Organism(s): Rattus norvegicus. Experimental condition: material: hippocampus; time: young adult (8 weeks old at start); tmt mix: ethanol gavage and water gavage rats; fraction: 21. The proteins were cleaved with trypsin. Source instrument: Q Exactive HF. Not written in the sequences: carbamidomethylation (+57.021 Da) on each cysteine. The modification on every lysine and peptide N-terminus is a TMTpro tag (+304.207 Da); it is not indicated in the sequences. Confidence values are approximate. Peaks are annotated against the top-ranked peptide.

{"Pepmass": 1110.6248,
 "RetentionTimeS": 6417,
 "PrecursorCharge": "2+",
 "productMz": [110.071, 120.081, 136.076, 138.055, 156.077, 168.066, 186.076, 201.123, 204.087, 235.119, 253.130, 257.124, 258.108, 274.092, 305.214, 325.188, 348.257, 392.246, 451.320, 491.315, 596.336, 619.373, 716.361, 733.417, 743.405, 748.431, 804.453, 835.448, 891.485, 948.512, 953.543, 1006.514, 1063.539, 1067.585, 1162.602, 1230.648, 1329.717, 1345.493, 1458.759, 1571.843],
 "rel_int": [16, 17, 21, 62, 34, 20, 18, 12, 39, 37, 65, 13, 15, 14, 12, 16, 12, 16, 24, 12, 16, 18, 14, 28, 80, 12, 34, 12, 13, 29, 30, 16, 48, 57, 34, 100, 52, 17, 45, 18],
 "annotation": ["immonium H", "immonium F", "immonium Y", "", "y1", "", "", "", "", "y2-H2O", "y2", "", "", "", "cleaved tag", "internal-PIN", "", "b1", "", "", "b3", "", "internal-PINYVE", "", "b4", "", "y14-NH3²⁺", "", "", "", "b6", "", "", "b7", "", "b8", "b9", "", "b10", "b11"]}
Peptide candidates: {"SGFFPINYVEILVALPH": 0.99}
Chemical formula: C102[13C]7H163N21[15N]2O26
Precursor error: +1.6 ppm
Explained intensity: 59%
Bond coverage: 11 of 16
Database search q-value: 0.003
Protein match: Endophilin-A1 (Sh3gl2, O35179)
Position in protein: 336-352
Termini: one end was not made by the enzyme
Order taken from the database: G2-F3, P5-I6, L12-L15